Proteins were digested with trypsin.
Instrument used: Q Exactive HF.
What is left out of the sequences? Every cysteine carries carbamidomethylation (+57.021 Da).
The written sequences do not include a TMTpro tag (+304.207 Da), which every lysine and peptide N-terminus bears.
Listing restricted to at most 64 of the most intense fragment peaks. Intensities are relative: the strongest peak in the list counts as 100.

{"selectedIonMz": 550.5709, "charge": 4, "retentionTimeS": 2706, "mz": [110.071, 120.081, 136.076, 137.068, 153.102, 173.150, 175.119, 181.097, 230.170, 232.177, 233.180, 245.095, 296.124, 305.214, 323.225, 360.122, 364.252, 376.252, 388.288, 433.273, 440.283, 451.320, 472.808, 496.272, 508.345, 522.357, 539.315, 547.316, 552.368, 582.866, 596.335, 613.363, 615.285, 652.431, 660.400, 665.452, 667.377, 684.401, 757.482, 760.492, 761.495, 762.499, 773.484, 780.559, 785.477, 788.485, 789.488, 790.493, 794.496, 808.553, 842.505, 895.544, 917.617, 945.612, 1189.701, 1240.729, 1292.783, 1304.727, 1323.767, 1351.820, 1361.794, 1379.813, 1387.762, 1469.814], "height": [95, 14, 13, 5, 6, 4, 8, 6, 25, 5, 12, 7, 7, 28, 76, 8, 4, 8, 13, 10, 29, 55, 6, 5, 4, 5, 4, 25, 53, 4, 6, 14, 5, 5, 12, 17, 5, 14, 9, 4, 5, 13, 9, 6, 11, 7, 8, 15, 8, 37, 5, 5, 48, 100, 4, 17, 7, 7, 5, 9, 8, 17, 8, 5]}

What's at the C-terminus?
K, that is, lysine.

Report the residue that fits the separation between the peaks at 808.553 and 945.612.
The spacing comes out at 137.059. That corresponds to histidine (H), residue mass 137.059.

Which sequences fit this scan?
AKHPM[+15.9949]DTEITK [0.99]

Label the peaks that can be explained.
110.071 = imm. H, 245.095 = internal PM[+15.9949], 305.214 = tag ion, 360.122 = internal PM[+15.9949]D, 376.252 = b1, 451.320 = y1, 552.368 = y2, 665.452 = y3, 780.559 = a2, 794.496 = y4, 808.553 = b2, 895.544 = y5, 917.617 = a3, 945.612 = b3, 1189.701 = b5, 1240.729 = b6-CH4SO, 1304.727 = b6, 1387.762 = b7-H2O

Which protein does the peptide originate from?
AP-2 complex subunit alpha-2 (Ap2a2, P18484), residues 856 to 866.

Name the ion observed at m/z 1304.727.
The ion b6 accounts for m/z 1304.727: the first 6 residues (AKHPMD), charge 1+.